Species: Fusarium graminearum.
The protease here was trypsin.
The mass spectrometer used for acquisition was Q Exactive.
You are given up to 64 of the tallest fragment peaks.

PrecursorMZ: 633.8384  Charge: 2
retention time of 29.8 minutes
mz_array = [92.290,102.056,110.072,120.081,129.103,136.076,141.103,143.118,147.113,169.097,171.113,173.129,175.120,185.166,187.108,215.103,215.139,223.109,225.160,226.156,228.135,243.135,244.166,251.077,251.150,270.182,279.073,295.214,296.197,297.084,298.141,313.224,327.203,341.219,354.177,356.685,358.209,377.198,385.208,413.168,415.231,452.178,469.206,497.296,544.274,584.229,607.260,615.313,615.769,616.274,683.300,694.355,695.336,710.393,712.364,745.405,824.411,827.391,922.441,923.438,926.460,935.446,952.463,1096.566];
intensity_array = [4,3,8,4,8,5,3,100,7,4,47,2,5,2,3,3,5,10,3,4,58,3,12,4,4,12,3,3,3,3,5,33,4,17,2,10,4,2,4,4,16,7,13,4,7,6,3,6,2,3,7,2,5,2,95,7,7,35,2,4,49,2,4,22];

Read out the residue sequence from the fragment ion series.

The precursor, m/z 633.8384 with charge state 2+, has neutral mass 1265.662 Da.

y series, C-terminal residue first, counted from water plus a proton (19.018):
y1 147.113: +128.095 = K
y2 244.166: +97.053 = P
y3 358.209: +114.043 = N
y4 415.231: +57.022 = G
y5 544.274: +129.043 = E
y6 615.313: +71.039 = A
y7 712.364: +97.051 = P
y8 827.391: +115.027 = D
y9 926.460: +99.069 = V
y11 1096.566: +170.106 = a gap that could be A + V, or G + L/I
Mass difference, last y ion to MH+: 170.10 = a gap that could be A + V, or G + L/I

b series, read from the N-terminus, starting from a proton (1.007):
b2 171.113: +170.106 = a gap that could be A + V, or G + L/I
b3 228.135: +57.022 = G
b4 341.219: +113.084 = L/I

These steps get as far as [170.106]GLVDPAEGNPK, leaving the gaps open. Read L as L or I.

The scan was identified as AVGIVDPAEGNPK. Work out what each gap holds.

170.106 = AV (calculated 170.106)
Calculated mass 1265.662 Da; observed 1265.662 Da.

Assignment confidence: 99%
Marked peaks: {"y1": 147.113, "y2": 244.166, "y3": 358.209, "y4": 415.231, "y5": 544.274, "y6": 615.313, "y7": 712.364, "y7(2+)": 356.685, "y8": 827.391, "y9": 926.460, "y11": 1096.566, "b2": 171.113, "b3": 228.135, "b4": 341.219, "y1-H2O": 129.103, "y2-H2O": 226.156, "y7-H2O": 694.355, "y7-NH3": 695.336, "a2": 143.118, "a4": 313.224, "int(PA-CO)": 141.103, "int(PA)": 169.097, "int(VD-CO)": 187.108, "int(VD)": 215.103, "int(VGI)": 270.182, "int(PAE)": 298.141, "int(GIVD)": 385.208, "int(DPAE)": 413.168, "int(PAEGN)": 469.206, "immonium E": 102.056}